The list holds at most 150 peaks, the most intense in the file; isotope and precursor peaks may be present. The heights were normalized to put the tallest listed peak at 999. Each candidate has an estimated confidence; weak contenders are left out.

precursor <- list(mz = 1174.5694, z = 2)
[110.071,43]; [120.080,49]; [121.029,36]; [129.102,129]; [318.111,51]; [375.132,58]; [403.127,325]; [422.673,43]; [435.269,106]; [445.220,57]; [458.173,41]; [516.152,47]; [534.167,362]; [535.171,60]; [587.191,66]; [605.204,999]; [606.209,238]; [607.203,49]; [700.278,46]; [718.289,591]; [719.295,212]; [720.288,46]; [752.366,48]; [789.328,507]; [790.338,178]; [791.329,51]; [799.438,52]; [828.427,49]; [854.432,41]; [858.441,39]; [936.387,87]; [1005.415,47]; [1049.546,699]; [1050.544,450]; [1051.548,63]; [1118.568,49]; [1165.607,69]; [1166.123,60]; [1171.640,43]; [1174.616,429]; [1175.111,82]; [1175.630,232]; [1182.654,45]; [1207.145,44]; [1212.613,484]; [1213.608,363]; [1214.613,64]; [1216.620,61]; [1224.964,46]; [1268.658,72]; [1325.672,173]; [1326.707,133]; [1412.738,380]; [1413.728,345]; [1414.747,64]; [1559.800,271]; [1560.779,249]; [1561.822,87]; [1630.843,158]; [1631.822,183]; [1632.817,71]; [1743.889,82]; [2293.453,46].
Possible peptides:
1) [Delta:H(2)C(2)]-CSGEMALAFSLYPVTMADLFR	more likely than not
Assignments:
ion	m/z
imm F	120.080
internal-GEM	318.111
a4	375.132
b4	403.127
y3	435.269
b5-H2O	516.152
b5	534.167
b5 13C	535.171
b6-H2O	587.191
b6	605.204
b6 13C	606.209
b7-H2O	700.278
b7	718.289
b7 13C	719.295
y6	752.366
b8	789.328
b8 13C	790.338
b9	936.387
b10-H2O	1005.415
y9	1049.546
y9 13C	1050.544
y9 13C2	1051.548
y10	1212.613
y10 13C	1213.608
y10 13C2	1214.613
y11	1325.672
y12	1412.738
y13	1559.800
y14	1630.843
y15	1743.889

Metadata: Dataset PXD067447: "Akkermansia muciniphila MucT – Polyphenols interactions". Sample: Akkermansia muciniphila ATCC BAA-835. Protease for the digest: trypsin. Which instrument and fragmentation? Orbitrap Exploris 480 and HCD.